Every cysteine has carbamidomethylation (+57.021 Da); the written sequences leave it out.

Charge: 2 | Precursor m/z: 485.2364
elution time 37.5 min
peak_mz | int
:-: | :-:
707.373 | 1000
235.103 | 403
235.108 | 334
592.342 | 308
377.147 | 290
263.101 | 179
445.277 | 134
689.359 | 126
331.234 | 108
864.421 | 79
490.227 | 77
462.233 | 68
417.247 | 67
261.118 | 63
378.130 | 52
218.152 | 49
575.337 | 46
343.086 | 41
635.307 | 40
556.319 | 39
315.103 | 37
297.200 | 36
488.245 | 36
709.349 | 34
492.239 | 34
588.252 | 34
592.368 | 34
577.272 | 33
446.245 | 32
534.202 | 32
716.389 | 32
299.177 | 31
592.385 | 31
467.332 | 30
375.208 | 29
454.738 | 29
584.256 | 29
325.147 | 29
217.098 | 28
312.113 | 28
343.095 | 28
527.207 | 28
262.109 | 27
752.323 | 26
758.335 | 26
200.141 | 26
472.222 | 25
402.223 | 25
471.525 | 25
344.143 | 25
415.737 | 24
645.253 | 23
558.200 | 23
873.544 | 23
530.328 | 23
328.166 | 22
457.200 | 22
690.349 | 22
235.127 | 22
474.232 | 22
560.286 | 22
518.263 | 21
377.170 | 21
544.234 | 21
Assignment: DFDFNLAK (high)
Calculated mass: 968.4603 Da | Explained intensity: 58% | Bond coverage: 5 of 7 | Taxon: Caulobacter vibrioides | Neutral mass: 968.458 Da | Order not fixed by the main ion series: D1-F2, A7-K8
Matched peaks: 707.37 is y6, 235.11 is a2, 592.34 is y5, 377.15 is int DFN, 263.10 is b2, 445.28 is y4, 689.36 is y6-H2O, 331.23 is y3, 490.23 is int DFNL, 378.13 is b3, 218.15 is y2, 752.32 is b6, 200.14 is y2-H2O, 690.35 is y6-NH3

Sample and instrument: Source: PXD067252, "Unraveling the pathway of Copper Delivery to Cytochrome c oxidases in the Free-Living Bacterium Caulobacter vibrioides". Sample species: Caulobacter vibrioides NA1000. Recorded for this sample: strain: NA1000; material: whole cells. Enzyme used for proteolysis: trypsin. Tandem mass spectra were obtained on timsTOF Pro.